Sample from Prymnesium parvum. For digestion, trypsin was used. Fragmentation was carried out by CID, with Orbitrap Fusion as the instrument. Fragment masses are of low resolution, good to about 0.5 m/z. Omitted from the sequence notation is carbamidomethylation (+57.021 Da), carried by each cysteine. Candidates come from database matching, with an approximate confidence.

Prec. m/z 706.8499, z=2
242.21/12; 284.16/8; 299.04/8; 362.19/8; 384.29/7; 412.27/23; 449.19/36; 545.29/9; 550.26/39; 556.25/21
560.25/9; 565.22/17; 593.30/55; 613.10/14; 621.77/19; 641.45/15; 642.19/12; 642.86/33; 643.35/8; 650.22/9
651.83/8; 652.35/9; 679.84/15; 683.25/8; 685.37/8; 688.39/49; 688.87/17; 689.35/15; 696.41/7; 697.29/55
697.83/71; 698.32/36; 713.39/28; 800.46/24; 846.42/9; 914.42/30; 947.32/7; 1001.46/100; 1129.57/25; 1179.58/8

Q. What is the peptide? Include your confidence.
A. LGLQSNSYTSQSK
Reliability: very strong

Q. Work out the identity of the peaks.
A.
284.16 b(3)
362.19 y(3)
384.29 a(4)
412.27 b(4)
449.19 y(4)
550.26 y(5)
556.25 y(10)-H2O^2
565.22 y(10)^2
621.77 y(11)^2
641.45 y(12)-H2O^2
683.25 b(7)-NH3
696.41 y(6)-NH3
697.83 precursor-H2O^2
713.39 y(6)
800.46 y(7)
846.42 b(8)-NH3
914.42 y(8)
947.32 b(9)-NH3
1001.46 y(9)
1129.57 y(10)
1179.58 b(11)